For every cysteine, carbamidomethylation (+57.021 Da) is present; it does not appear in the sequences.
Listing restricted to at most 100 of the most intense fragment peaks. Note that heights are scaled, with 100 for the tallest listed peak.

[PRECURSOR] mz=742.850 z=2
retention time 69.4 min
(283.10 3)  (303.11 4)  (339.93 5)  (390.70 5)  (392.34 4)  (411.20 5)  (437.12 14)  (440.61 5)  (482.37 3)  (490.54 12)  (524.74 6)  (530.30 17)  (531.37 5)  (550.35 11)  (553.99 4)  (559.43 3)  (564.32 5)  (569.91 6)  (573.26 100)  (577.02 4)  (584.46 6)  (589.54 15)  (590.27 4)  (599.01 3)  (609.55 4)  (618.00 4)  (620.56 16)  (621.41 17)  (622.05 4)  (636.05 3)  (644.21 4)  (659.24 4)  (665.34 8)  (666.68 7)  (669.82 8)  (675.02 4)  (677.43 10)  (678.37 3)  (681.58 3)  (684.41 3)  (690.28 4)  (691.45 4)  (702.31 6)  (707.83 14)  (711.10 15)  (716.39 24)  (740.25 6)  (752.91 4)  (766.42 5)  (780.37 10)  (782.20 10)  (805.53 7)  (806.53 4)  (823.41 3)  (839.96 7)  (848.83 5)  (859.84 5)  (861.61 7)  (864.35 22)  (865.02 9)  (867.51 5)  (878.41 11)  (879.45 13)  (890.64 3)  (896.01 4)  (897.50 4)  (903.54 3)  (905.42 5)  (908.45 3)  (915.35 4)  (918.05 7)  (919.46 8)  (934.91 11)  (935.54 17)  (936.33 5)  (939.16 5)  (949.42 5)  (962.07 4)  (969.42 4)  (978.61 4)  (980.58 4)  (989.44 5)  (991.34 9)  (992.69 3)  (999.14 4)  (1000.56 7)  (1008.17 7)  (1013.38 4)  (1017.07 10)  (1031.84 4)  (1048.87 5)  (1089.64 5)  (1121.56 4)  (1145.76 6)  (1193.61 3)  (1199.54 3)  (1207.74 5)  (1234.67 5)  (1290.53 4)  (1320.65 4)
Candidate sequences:
1. [-17.0265]-QDLPLAEDLDNMK [very high]
Mods: cyclisation to pyroglutamate on the N-terminus | Formula: C63H101N15O24S | Monoisotopic mass: 1483.6865 Da | Intensity explained: 28% | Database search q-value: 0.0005 | Residues the ladder does not order: Q1-L3, E7-D8, M12-K13
Ion assignments:
y3 392.34
b4 437.12
b5 550.35
y10++ 573.26
y5 620.56
b6 621.41
y7 864.35
y8 935.54
b9 978.61
b11 1207.74
b12-H2O 1320.65

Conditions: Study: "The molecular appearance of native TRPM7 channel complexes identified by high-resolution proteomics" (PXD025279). Digestion protease: trypsin. The peptides were measured on LTQ Orbitrap Elite. Fragment m/z values are accurate only to about 0.5.